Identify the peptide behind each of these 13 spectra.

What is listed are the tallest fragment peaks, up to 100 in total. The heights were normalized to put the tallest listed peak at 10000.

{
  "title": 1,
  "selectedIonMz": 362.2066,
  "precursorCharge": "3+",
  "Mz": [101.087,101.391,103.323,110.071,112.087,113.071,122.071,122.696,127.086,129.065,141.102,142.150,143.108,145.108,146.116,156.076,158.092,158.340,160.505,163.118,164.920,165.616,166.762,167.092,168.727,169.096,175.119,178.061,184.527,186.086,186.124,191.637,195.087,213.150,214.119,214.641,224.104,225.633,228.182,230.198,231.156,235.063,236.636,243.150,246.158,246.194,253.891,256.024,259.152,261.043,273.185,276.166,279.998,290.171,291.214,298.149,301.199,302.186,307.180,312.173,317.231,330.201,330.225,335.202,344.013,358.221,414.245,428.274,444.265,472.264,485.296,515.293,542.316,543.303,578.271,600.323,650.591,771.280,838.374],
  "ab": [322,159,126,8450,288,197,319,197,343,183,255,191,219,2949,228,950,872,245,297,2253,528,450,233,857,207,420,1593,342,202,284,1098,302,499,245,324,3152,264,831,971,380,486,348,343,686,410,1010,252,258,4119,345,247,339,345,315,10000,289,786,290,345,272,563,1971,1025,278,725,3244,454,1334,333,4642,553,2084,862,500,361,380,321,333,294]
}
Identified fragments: 291.214 y1 | 428.274 y2 | 214.641 y2++ | 485.296 y3 | 243.150 y3++ | 542.316 y4 | 307.180 y5++ | 259.152 b1 | 358.221 b2 | 472.264 b3 | 543.303 b4 | 600.323 b5 | 231.156 a1 | 330.225 a2 | 444.265 a3 | 129.065 int. AG | 158.092 int. NA-CO | 167.092 int. GH-CO | 186.086 int. NA | 186.124 int. VN-CO | 195.087 int. GH | 214.119 int. VN | 110.071 immonium H | 145.108 intact tag
Match: (itraq4)-NVNAGGHK(itraq4)
Confidence: 99%
Molecular formula: C40[13C]6H77N15[15N]2O13
Intensity explained: 64%
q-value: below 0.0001
Source protein: Non-selective voltage-gated ion channel VDAC1 (Vdac1, Q60932)
Protein's organism: Mus musculus

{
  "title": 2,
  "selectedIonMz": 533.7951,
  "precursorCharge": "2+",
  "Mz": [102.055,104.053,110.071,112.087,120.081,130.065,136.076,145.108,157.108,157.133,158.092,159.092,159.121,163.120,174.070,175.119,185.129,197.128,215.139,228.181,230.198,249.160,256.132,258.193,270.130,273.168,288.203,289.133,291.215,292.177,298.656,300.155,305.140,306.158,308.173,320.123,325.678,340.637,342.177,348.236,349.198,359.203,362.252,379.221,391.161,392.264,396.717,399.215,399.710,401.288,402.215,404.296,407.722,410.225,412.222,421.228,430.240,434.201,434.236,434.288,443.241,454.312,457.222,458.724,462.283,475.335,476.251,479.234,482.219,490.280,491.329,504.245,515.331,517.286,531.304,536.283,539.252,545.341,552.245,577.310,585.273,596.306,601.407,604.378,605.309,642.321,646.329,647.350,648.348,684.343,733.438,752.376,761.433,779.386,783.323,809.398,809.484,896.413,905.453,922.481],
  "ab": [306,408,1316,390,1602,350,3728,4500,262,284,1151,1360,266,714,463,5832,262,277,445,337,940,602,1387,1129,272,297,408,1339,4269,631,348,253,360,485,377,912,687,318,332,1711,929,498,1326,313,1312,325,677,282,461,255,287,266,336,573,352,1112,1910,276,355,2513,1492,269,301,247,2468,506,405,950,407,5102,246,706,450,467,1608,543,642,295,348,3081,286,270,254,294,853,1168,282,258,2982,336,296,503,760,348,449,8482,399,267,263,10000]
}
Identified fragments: 175.119 y1 | 306.158 y2 | 490.280 y4 | 605.309 y5 | 752.376 y6 | 809.398 y7 | 258.193 b1 | 462.283 b3 | 577.310 b4 | 648.348 b5 | 761.433 b6 | 157.108 y1-H2O | 158.092 y1-NH3 | 289.133 y2-NH3 | 402.215 y3-NH3 | 230.198 a1 | 434.288 a3 | 733.438 a6 | 300.155 int. DAI | 320.123 int. GFD | 391.161 int. GFDA | 104.053 immonium M | 112.087 immonium R-NH3 | 120.081 immonium F | 145.108 intact tag
Match: (itraq4)-IGFDAIMR
Confidence: 99%
Molecular formula: C45[13C]3H79N12[15N]O12S
Intensity explained: 46%
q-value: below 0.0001
Source protein: SEC24 homolog D, COPII coat complex component (Sec24d, Q6NXL1)
Protein's organism: Mus musculus

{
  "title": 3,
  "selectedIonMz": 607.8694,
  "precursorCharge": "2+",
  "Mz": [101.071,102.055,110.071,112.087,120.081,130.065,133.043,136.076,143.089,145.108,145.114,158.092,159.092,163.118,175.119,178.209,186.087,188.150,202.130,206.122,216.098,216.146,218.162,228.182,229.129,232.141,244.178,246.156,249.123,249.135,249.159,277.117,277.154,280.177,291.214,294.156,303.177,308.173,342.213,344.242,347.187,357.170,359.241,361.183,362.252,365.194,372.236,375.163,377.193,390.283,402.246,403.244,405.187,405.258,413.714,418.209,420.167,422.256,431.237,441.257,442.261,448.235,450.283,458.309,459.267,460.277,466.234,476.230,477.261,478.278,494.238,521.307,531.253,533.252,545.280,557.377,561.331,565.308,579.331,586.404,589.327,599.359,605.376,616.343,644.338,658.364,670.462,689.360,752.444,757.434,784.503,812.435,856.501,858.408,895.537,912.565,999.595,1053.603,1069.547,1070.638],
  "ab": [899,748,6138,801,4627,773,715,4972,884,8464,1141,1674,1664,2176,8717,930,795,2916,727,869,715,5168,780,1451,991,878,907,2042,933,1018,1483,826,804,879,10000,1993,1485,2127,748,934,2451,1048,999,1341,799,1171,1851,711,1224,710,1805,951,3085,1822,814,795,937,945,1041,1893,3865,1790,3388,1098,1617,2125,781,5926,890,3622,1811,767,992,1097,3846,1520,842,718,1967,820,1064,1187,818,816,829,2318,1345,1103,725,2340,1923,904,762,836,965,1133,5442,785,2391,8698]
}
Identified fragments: 175.119 y1 | 246.156 y2 | 359.241 y3 | 458.309 y4 | 557.377 y5 | 670.462 y6 | 784.503 y7 | 912.565 y8 | 999.595 y9 | 216.146 b1 | 303.177 b2 | 431.237 b3 | 545.280 b4 | 658.364 b5 | 757.434 b6 | 856.501 b7 | 158.092 y1-NH3 | 229.129 y2-NH3 | 342.213 y3-NH3 | 895.537 y8-NH3 | 188.150 a1 | 403.244 a3 | 599.359 prec-NH3++ | 101.071 immonium Q | 112.087 immonium R-NH3 | 145.108 intact tag
Match: (itraq4)-ASQNLVVLAR
Confidence: 99%
Molecular formula: C50[13C]3H95N16[15N]O15
Intensity explained: 32%
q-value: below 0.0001
Source protein: Protein unc-45 homolog A (Unc45a, Q99KD5)
Protein's organism: Mus musculus

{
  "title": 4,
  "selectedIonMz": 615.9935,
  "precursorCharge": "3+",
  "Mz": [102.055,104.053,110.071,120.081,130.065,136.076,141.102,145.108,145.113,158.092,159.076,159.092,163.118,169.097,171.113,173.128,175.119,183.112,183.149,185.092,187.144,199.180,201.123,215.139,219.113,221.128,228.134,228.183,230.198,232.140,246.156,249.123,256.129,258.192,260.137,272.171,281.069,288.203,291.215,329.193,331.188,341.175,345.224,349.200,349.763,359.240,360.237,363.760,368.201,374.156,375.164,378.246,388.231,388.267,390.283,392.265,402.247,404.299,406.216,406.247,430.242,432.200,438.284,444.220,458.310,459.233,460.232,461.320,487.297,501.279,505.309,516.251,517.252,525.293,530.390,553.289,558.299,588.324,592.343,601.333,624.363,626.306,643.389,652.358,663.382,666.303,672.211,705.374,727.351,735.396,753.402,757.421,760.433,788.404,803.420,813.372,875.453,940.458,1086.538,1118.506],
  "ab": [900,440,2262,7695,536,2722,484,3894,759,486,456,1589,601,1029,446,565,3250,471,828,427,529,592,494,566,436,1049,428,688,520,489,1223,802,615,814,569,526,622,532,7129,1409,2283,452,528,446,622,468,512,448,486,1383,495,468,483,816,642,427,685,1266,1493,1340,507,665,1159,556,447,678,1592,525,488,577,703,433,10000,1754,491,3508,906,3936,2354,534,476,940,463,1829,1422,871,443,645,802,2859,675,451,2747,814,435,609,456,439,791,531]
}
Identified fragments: 291.215 y1 | 406.247 y2 | 505.309 y3 | 592.343 y4 | 663.382 y5 | 760.433 y6 | 875.453 y7 | 349.200 b2 | 406.216 b3 | 553.289 b4 | 652.358 b5 | 753.402 b6 | 1086.538 b9 | 388.231 y2-H2O | 487.297 y3-H2O | 331.188 b2-H2O | 735.396 b6-H2O | 525.293 a4 | 624.363 a5 | 256.129 int. PAS | 120.081 immonium F | 145.108 intact tag
Match: (itraq4)-GFGFVTFADPASVDK(itraq4)
Confidence: 99%
Molecular formula: C81[13C]6H128N18[15N]2O24
Intensity explained: 39%
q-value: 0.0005
Source protein: RNA-binding protein Musashi homolog 2 (Msi2, Q920Q6)
Protein's organism: Mus musculus

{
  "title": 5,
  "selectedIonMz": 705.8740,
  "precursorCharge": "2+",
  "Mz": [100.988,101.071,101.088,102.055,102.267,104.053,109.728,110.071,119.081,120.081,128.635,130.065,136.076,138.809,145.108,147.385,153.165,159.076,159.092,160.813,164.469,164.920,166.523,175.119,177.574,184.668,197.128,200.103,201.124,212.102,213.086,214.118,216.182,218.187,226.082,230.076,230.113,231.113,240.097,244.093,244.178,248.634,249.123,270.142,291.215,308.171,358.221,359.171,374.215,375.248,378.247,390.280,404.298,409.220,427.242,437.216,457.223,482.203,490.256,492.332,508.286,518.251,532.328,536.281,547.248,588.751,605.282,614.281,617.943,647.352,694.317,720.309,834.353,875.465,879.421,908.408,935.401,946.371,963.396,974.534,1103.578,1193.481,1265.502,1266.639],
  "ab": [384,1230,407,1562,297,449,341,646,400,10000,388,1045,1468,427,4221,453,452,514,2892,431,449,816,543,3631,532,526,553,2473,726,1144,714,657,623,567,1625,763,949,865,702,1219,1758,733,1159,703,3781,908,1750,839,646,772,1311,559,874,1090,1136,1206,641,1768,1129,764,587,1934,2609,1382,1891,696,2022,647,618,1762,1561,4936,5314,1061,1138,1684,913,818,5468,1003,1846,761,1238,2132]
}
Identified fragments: 175.119 y1 | 532.328 y4 | 647.352 y5 | 875.465 y7 | 974.534 y8 | 1103.578 y9 | 308.171 b1 | 437.216 b2 | 536.281 b3 | 879.421 b6 | 409.220 a2 | 508.286 a3 | 102.055 immonium E | 104.053 immonium M | 136.076 immonium Y | 145.108 intact tag
Match: (itraq4)-YEVLDDLMLR
Confidence: 99%
Molecular formula: C60[13C]3H103N14[15N]O19S
Intensity explained: 22%
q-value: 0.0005
Source protein: Cilia and flagella associated protein 46 (Cfap46, E9Q2C0)
Protein's organism: Mus musculus

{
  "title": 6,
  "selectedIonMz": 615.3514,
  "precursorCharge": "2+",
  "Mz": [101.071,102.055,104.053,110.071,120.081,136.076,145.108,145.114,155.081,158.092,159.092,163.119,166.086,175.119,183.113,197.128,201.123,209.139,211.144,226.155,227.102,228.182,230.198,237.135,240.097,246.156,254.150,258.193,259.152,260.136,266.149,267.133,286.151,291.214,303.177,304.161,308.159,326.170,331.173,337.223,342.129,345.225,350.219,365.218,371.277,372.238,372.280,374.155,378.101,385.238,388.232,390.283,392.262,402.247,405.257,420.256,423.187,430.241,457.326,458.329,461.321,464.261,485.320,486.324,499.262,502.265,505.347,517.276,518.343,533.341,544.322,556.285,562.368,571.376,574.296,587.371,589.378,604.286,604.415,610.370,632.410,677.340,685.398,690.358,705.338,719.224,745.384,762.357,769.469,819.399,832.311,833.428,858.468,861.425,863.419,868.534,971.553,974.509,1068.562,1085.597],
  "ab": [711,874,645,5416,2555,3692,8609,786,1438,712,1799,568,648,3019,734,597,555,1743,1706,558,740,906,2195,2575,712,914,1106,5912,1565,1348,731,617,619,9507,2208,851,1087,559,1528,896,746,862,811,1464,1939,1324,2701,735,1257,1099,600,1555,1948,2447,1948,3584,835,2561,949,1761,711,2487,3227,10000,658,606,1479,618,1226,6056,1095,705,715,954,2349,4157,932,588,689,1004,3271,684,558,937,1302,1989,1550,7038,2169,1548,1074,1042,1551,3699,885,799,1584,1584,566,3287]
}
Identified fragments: 175.119 y1 | 303.177 y2 | 745.384 y6 | 858.468 y7 | 971.553 y8 | 259.152 b1 | 372.238 b2 | 485.320 b3 | 685.398 b5 | 158.092 y1-NH3 | 286.151 y2-NH3 | 457.326 a3 | 101.071 immonium Q | 102.055 immonium E | 145.108 intact tag
Match: (itraq4)-NLLEALEQR
Confidence: 90%
Molecular formula: C50[13C]3H92N15[15N]O17
Intensity explained: 16%
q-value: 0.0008
Source protein: Coiled-coil and C2 domain-containing protein 1A (Cc2d1a, Q8K1A6)
Protein's organism: Mus musculus

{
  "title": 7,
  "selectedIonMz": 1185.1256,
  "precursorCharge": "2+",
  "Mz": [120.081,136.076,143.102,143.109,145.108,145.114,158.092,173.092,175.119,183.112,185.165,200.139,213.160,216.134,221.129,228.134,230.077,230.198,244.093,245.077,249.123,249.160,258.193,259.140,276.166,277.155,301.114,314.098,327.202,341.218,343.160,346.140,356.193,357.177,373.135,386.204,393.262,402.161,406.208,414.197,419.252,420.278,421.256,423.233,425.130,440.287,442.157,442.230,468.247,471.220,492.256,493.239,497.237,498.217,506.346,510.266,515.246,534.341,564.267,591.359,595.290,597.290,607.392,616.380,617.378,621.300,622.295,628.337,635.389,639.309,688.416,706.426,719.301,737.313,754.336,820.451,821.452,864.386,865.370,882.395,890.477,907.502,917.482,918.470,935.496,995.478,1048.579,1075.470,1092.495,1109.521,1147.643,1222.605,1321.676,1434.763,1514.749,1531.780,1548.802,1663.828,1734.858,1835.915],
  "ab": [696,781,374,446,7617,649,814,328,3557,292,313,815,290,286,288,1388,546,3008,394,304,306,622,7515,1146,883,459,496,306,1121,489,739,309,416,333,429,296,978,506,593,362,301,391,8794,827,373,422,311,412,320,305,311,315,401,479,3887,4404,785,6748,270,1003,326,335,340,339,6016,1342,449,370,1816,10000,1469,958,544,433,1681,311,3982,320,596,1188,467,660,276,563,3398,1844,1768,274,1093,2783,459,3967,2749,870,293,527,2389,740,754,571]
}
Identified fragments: 175.119 y1 | 276.166 y2 | 423.233 y3 | 510.266 y4 | 639.309 y5 | 754.336 y6 | 882.395 y7 | 995.478 y8 | 1109.521 y9 | 1222.605 y10 | 1321.676 y11 | 1434.763 y12 | 1548.802 y13 | 1663.828 y14 | 1734.858 y15 | 1835.915 y16 | 258.193 b1 | 421.256 b2 | 534.341 b3 | 635.389 b4 | 706.426 b5 | 821.452 b6 | 935.496 b7 | 1048.579 b8 | 1147.643 b9 | 158.092 y1-NH3 | 259.140 y2-NH3 | 406.208 y3-NH3 | 492.256 y4-H2O | 493.239 y4-NH3 | 621.300 y5-H2O | 737.313 y6-NH3 | 864.386 y7-H2O | 865.370 y7-NH3 | 1092.495 y9-NH3 | 1531.780 y13-NH3 | 617.378 b4-H2O | 688.416 b5-H2O | 917.482 b7-H2O | 230.198 a1 | 393.262 a2 | 506.346 a3 | 607.392 a4 | 907.502 a7 | 173.092 int. TA | 185.165 int. LV-CO | 200.139 int. NL-CO | 213.160 int. LV | 221.129 int. FT-CO | 228.134 int. NL | 230.077 int. DN | 244.093 int. QD | 245.077 int. DE | 249.123 int. FT | 249.160 int. YL-CO | 277.155 int. YL | 301.114 int. ADN | 327.202 int. NLV | 341.218 int. LNL | 343.160 int. DNL | 356.193 int. NLQ | 357.177 int. LQD | 373.135 int. QDE | 402.161 int. TADN | 414.197 int. ADNL | 440.287 int. NLVL | 442.230 int. DNLV | 471.220 int. NLQD | 120.081 immonium F | 136.076 immonium Y | 145.108 intact tag
Match: (itraq4)-IYLTADNLVLNLQDESFTR
Confidence: 99%
Molecular formula: C103[13C]3H169N26[15N]O34
Intensity explained: 91%
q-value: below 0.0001
Source protein: Prohibitin-2 (Phb2, O35129)
Protein's organism: Mus musculus

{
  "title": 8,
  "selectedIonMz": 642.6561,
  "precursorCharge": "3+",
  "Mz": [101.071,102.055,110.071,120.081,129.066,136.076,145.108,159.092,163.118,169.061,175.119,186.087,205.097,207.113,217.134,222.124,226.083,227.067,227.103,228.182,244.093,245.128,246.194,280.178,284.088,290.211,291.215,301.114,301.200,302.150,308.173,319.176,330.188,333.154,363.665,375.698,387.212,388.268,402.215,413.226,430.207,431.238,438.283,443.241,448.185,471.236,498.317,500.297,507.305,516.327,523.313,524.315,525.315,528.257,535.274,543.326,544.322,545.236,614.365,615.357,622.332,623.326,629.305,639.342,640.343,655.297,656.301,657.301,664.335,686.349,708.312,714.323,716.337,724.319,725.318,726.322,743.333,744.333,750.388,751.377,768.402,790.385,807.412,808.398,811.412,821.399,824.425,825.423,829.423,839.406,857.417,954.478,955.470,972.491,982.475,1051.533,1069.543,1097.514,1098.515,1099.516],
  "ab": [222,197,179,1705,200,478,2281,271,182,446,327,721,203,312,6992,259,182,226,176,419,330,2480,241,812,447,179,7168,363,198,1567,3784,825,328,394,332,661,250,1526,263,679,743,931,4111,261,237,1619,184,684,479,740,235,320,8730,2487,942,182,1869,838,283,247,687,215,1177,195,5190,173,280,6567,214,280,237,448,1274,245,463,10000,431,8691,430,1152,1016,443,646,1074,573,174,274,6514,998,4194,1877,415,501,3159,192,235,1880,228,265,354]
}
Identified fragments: 291.215 y1 | 438.283 y2 | 525.315 y3 | 640.343 y4 | 768.402 y5 | 825.423 y6 | 972.491 y7 | 1069.543 y8 | 535.274 y8++ | 308.173 b1 | 471.236 b2 | 528.257 b3 | 657.301 b4 | 744.333 b5 | 857.417 b6 | 954.478 b7 | 507.305 y3-H2O | 622.332 y4-H2O | 750.388 y5-H2O | 751.377 y5-NH3 | 375.698 y5-H2O++ | 807.412 y6-H2O | 808.398 y6-NH3 | 955.470 y7-NH3 | 1051.533 y8-H2O | 726.322 b5-H2O | 839.406 b6-H2O | 280.178 a1 | 443.241 a2 | 629.305 a4 | 716.337 a5 | 829.423 a6 | 186.087 int. GQ | 205.097 int. FG | 217.134 int. PF-CO | 244.093 int. QD | 245.128 int. PF | 301.114 int. GQD | 302.150 int. PFG | 333.154 int. FGQ | 430.207 int. PFGQ | 448.185 int. FGQD | 545.236 int. PFGQD | 101.071 immonium Q | 102.055 immonium E | 120.081 immonium F | 136.076 immonium Y | 145.108 intact tag
Match: (itraq4)-YYGESLPFGQDSFK(itraq4)
Confidence: 99%
Molecular formula: C85[13C]6H128N18[15N]2O26
Intensity explained: 85%
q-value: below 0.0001
Source protein: Lysosomal Pro-X carboxypeptidase (Prcp, Q7TMR0)
Protein's organism: Mus musculus

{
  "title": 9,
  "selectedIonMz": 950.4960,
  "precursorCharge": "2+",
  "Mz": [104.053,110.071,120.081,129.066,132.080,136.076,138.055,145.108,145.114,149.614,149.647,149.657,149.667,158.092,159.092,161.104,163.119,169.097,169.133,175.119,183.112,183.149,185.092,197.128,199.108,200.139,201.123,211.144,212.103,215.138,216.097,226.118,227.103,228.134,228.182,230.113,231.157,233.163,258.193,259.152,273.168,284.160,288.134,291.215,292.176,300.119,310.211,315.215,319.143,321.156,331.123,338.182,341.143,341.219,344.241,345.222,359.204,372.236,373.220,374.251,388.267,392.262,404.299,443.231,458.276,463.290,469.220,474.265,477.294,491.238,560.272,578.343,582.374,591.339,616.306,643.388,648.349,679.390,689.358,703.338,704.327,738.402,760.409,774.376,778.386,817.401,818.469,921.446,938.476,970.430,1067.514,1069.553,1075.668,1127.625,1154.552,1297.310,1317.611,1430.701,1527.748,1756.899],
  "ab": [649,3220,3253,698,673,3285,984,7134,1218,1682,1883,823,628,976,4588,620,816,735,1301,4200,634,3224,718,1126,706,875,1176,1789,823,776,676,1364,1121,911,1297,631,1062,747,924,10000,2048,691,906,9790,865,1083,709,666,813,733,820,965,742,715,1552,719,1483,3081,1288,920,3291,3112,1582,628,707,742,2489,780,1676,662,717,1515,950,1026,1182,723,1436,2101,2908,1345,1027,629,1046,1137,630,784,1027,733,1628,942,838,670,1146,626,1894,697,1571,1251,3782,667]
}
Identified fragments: 291.215 y1 | 477.294 y2 | 591.339 y3 | 738.402 y4 | 258.193 b1 | 373.220 b2 | 616.306 b4 | 703.338 b5 | 774.376 b6 | 921.446 b7 | 345.222 a2 | 474.265 a3 | 331.123 int. ENS | 120.081 immonium F | 159.092 immonium W | 145.108 intact tag
Match: (itraq4)-LDENSAFLQFNWK(itraq4)
Confidence: 99%
Molecular formula: C83[13C]6H130N20[15N]2O24
Intensity explained: 24%
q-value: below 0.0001
Source protein: Spectrin alpha chain, non-erythrocytic 1 (Sptan1, P16546)
Protein's organism: Mus musculus

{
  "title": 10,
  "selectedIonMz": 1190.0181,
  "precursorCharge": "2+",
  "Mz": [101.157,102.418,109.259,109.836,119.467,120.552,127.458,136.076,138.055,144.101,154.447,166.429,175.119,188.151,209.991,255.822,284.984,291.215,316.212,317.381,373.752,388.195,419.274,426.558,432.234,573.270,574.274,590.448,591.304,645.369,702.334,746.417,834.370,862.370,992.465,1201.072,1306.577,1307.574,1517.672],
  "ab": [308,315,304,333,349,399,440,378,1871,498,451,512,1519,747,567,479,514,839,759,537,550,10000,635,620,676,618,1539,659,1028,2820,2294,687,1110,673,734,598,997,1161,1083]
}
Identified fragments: 175.119 y1 | 432.234 y3 | 992.465 y8 | 1306.577 y11 | 1517.672 y13 | 388.195 b3 | 574.274 b4 | 702.334 b5 | 862.370 b6 | 188.151 a1 | 834.370 a6 | 1307.574 y11 13C
Match: (itraq4)-AGDWQC(cam)PNPGC(cam)GNQNFAWR
Confidence: 90%
Molecular formula: C99[13C]3H143N32[15N]O30S2
Intensity explained: 55%
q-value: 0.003
Source protein: RNA-binding protein EWS (Ewsr1, Q61545)
Protein's organism: Mus musculus

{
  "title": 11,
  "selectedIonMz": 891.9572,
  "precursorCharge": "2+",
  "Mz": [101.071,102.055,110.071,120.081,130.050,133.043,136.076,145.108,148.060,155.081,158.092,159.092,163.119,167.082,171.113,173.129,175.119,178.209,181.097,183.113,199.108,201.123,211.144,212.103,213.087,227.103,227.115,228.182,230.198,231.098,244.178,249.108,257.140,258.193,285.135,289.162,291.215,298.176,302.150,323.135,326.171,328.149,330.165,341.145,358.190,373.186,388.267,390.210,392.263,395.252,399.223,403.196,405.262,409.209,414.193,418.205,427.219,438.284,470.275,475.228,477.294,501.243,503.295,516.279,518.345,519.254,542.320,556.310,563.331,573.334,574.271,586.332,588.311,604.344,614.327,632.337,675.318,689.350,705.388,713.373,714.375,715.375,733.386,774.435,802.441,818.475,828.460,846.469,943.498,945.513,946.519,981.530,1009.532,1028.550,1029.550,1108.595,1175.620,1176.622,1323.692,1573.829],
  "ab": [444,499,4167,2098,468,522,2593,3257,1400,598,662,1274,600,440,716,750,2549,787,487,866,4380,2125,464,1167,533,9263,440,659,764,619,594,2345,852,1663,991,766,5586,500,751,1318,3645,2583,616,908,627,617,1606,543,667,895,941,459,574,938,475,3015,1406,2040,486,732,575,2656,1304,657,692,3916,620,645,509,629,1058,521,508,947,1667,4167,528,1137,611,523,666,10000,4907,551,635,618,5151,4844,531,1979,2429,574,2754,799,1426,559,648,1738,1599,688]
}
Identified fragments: 148.060 y1 | 249.108 y2 | 574.271 y5 | 675.318 y6 | 289.162 b2 | 418.205 b3 | 519.254 b4 | 632.337 b5 | 733.386 b6 | 846.469 b7 | 1009.532 b8 | 1108.595 b9 | 130.050 y1-H2O | 231.098 y2-H2O | 330.165 y3-H2O | 501.243 b4-H2O | 614.327 b5-H2O | 715.375 b6-H2O | 828.460 b7-H2O | 390.210 a3 | 604.344 a5 | 705.388 a6 | 818.475 a7 | 981.530 a8 | 298.176 int. VTP | 326.171 int. PEV | 328.149 int. TPE | 427.219 int. VTPE | 102.055 immonium E | 136.076 immonium Y | 145.108 intact tag
Match: (itraq4)-GSETLTLYVTPEVTE
Confidence: 99%
Molecular formula: C76[13C]3H127N16[15N]O29
Intensity explained: 46%
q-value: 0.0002
Source protein: Serine protease HTRA2, mitochondrial (Htra2, Q9JIY5)
Protein's organism: Mus musculus

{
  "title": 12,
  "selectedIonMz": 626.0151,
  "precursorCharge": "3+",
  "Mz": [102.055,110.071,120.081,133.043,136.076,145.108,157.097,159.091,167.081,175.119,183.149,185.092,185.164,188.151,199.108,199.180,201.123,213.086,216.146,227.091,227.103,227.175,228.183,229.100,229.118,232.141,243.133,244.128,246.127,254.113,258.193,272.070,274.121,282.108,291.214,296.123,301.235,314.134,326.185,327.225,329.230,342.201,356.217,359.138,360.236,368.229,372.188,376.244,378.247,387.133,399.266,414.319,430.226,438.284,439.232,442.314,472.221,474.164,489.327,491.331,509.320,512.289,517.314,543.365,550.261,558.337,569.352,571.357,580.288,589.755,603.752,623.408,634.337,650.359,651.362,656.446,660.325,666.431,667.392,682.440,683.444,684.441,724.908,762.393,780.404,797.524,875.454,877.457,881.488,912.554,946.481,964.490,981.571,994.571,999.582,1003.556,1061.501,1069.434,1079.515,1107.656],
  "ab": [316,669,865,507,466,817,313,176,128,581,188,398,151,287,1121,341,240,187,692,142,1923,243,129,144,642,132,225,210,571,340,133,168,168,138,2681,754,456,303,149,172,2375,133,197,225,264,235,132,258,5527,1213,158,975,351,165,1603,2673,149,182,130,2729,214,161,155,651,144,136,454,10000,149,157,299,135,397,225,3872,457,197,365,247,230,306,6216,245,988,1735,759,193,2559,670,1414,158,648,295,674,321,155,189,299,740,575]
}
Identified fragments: 291.214 y1 | 378.247 y2 | 491.331 y3 | 651.362 y4 | 326.185 y4++ | 780.404 y5 | 877.457 y6 | 439.232 y6++ | 964.490 y7 | 1079.515 y8 | 216.146 b1 | 329.230 b2 | 442.314 b3 | 571.357 b4 | 684.441 b5 | 797.524 b6 | 912.554 b7 | 999.582 b8 | 360.236 y2-H2O | 634.337 y4-NH3 | 762.393 y5-H2O | 430.226 y6-H2O++ | 946.481 y7-H2O | 1061.501 y8-H2O | 666.431 b5-H2O | 981.571 b8-H2O | 188.151 a1 | 301.235 a2 | 414.319 a3 | 543.365 a4 | 656.446 a5 | 157.097 int. SP-CO | 167.081 int. SP-H2O | 185.092 int. SP | 199.108 int. PE-CO | 199.180 int. LL-CO | 201.123 int. LS | 227.103 int. PE | 227.175 int. LL | 229.118 int. ID | 243.133 int. LE | 246.127 int. C(cam)L-CO | 274.121 int. C(cam)L | 296.123 int. SPE-H2O | 314.134 int. SPE | 342.201 int. LID | 356.217 int. LLE | 387.133 int. PEC(cam) | 474.164 int. SPEC(cam) | 102.055 immonium E | 133.043 immonium C(cam) | 145.108 intact tag
Match: (itraq4)-ALLELIDSPEC(cam)LSK(itraq4)
Confidence: 99%
Molecular formula: C77[13C]6H142N18[15N]2O26S
Intensity explained: 84%
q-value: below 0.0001
Source protein: Ran-binding protein 17 (Ranbp17, Q99NF8)
Protein's organism: Mus musculus

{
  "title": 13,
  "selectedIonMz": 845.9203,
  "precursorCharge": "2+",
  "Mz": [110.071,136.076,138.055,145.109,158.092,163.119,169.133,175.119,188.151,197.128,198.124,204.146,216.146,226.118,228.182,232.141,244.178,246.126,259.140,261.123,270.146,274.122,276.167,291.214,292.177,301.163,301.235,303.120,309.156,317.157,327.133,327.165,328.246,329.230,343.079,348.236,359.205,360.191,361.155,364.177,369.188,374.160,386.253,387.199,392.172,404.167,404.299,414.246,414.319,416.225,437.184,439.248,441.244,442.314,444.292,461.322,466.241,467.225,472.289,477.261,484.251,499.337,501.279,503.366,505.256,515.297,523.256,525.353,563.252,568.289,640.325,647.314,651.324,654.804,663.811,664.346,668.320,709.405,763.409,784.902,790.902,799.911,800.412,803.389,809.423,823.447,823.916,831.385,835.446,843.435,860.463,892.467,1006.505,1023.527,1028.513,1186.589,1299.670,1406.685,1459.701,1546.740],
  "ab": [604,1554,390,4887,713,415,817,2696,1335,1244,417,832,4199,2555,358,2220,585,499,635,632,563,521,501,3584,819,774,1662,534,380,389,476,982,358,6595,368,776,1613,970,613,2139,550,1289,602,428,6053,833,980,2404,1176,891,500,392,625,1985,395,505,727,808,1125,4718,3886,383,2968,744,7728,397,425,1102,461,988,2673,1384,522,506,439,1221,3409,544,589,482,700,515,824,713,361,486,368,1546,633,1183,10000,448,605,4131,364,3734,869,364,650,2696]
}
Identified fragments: 175.119 y1 | 276.167 y2 | 501.279 y4 | 664.346 y5 | 763.409 y6 | 860.463 y7 | 1023.527 y8 | 1186.589 y9 | 1299.670 y10 | 1459.701 y11 | 232.141 b1 | 392.172 b2 | 505.256 b3 | 668.320 b4 | 831.385 b5 | 158.092 y1-NH3 | 259.140 y2-NH3 | 387.199 y3-NH3 | 484.251 y4-NH3 | 647.314 y5-NH3 | 843.435 y7-NH3 | 1006.505 y8-NH3 | 374.160 b2-H2O | 204.146 a1 | 364.177 a2 | 477.261 a3 | 640.325 a4 | 803.389 a5 | 169.133 int. PV-CO | 197.128 int. PV | 198.124 int. PQ-CO | 226.118 int. PQ | 246.126 int. C(cam)L-CO | 261.123 int. YP | 274.122 int. C(cam)L | 309.156 int. PQT-H2O | 327.133 int. YY | 327.165 int. PQT | 360.191 int. YPV | 437.184 int. C(cam)LY | 523.256 int. YYPV | 136.076 immonium Y | 145.109 intact tag
Match: (itraq4)-SC(cam)LYYPVYPQTR
Confidence: 99%
Molecular formula: C75[13C]3H115N18[15N]O21S
Intensity explained: 61%
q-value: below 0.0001
Source protein: Cilia- and flagella-associated protein 61 (Cfap61, Q8CEL2)
Protein's organism: Mus musculus

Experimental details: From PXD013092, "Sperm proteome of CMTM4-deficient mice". Source organism: Mus musculus. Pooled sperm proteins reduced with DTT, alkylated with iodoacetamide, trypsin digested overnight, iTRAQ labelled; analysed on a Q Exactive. Sample details: material: sperm; itraq mix: Cmtm4 knockout and wild type. The digestion used trypsin. The instrument used was Q Exactive.